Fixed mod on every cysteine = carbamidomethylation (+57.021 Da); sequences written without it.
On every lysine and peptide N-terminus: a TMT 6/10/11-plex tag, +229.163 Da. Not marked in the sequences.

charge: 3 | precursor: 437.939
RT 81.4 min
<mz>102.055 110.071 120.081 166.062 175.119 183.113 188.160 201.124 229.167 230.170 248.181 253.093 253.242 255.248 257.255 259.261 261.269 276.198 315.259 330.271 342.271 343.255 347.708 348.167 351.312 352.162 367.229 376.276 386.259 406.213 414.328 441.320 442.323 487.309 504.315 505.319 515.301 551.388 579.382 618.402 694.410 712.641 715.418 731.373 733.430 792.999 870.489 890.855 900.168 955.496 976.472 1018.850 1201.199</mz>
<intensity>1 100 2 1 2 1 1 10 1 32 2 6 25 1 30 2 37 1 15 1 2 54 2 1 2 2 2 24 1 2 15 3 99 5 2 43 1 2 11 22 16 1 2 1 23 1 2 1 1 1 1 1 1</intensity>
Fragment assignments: 376.276 y1 +K | 505.319 y2 +E | 618.402 y3 +I | 733.430 y4 +D | 870.489 y5 +H | 343.255 b1 +L | 442.323 b2 +V | 579.382 b3 +H | 694.410 b4 +D | 347.708 b4 2+ | 487.309 y2-H2O | 715.418 y4-H2O | 315.259 a1 | 414.328 a2 | 551.388 a3 | 253.093 int HD | 352.162 int VHD | 102.055 imm E | 110.071 imm H | 230.170 intact tag
Likeliest peptide: LVHDIEK
Probability: 99%
PTMs: only the fixed ones | Molecular formula: C54[13C]8H104N12[15N]2O16 | Calculated mass: 1310.7964 Da | Matched intensity: 77% | Bonds covered: 6 of 6 | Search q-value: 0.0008 | Observed mass: 1310.795 Da

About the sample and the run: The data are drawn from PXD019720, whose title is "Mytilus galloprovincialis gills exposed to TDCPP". The biological source of the sample is Mytilus galloprovincialis. The sample: run type: fraction series; material: gills; mixed conditions: control, solvent control (acetone) and TDCPP 10 µg/L at 7 and 28 days; extract: high pH reversed-phase peptide fraction; fraction: fraction 4. Protein cleavage by trypsin. Analysis was carried out on LTQ Orbitrap Elite.